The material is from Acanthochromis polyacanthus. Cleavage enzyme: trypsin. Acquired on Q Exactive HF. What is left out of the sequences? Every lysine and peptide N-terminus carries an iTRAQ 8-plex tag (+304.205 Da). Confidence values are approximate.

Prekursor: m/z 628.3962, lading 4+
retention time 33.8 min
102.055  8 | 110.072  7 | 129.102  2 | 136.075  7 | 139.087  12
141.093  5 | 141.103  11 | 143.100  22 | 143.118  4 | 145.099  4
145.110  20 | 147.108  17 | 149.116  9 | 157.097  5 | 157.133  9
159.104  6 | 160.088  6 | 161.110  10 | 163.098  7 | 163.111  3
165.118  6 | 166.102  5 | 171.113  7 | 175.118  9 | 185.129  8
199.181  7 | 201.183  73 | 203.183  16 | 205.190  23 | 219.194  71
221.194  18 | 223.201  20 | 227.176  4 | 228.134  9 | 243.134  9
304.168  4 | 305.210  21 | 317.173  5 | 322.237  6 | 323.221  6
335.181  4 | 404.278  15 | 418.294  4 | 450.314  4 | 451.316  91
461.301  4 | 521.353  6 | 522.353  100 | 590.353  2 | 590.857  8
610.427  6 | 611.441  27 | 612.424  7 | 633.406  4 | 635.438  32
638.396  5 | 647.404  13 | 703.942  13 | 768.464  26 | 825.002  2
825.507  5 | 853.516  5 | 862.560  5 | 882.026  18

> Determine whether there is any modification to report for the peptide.
Negative.

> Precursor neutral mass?
2509.556 Da, calculated as (m/z − 1.00728) × 4.

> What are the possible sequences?
VKEQSILELGGLLAK 99%

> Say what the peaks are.
| m/z | ion |
|---|---|
| 451.316 | y1 |
| 522.353 | y2 |
| 635.438 | y3 |
| 862.560 | y6 |
| 404.278 | b1 |
| 590.857 | b5 2+ |
| 647.404 | b6 2+ |
| 703.942 | b7 2+ |
| 768.464 | b8 2+ |
| 825.002 | b9 2+ |
| 853.516 | b10 2+ |
| 882.026 | b11 2+ |
| 638.396 | b6-H2O 2+ |
| 228.134 | int LGG |
| 102.055 | imm. E |
| 305.210 | intact tag |

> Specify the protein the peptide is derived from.
Proteasome 26S subunit, non-ATPase 11 (A0A3Q1GYR2), residues 45 to 59 (not unique: other genes encoding it, 1).

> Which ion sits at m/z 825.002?
Peak m/z 825.002 -> b9 2+: the first 9 residues (VKEQSILEL), charge 2+.

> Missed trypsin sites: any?
missed=1; after K2.